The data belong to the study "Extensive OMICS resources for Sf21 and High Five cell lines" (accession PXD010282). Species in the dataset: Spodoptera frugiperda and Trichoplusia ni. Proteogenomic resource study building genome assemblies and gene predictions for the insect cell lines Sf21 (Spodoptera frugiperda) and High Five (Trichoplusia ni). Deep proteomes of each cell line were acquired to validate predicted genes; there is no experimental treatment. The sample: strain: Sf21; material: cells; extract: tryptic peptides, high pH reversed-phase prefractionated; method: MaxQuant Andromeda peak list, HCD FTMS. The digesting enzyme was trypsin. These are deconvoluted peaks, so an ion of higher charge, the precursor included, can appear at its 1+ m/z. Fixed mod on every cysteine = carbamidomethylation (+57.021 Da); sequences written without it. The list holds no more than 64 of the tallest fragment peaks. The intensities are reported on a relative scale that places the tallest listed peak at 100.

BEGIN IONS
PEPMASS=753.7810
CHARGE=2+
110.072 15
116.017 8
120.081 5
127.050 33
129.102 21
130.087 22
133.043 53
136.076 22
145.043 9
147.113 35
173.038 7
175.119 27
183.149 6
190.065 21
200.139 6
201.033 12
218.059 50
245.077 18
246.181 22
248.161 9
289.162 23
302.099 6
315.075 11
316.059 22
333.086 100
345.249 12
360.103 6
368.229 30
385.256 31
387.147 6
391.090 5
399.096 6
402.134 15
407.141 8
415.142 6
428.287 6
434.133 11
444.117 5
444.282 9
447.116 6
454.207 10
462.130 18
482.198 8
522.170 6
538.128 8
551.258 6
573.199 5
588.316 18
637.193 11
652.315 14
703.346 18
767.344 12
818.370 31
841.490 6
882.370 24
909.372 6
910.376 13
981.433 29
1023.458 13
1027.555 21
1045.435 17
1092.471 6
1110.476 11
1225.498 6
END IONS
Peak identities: 333.09 b(3) | 133.04 a(1) | 218.06 b(2) | 147.11 y(1) | 818.37 y(7)-CH4SO | 981.43 y(8)-CH4SO | 882.37 y(7) | 246.18 y(2) | 136.08 immonium Y | 130.09 y(1)-NH3 | 190.07 a(2) | 129.10 y(1)-H2O | 462.13 b(4) | 245.08 internal-DE | 588.32 y(5)-CH4SO | 703.35 y(6)-CH4SO | 1045.44 y(8) | 652.32 y(5) | 767.34 y(6) | 345.25 y(3) | 315.08 b(3)-H2O | 1110.48 y(9)-CH4SO | 434.13 a(4) | 538.13 internal-DDCM(+15.99) | 407.14 internal-CM(+15.99)V | 428.29 y(4)-CH4SO | 1225.50 y(10)-CH4SO | 522.17 internal-DCM(+15.99)V | 302.10 internal-GDE | 444.12 b(4)-H2O | 391.09 internal-DDC
Putative IDs:
1) CGDEYDDCM(+15.99)VVK - confident
Modifications: oxidation on M9; Chemical formula: C59H91N15O25S3; Theoretical neutral mass: 1505.5473 Da; Cleavages seen: 9 of 11; Source protein: Uncharacterized protein LOC118276642 (LOC118276642, A0A9R0DYB3); Protein positions: 393-404; Precursor neutral mass: 1505.547 Da; Stretches of unproven order: C1-G2, C8-M9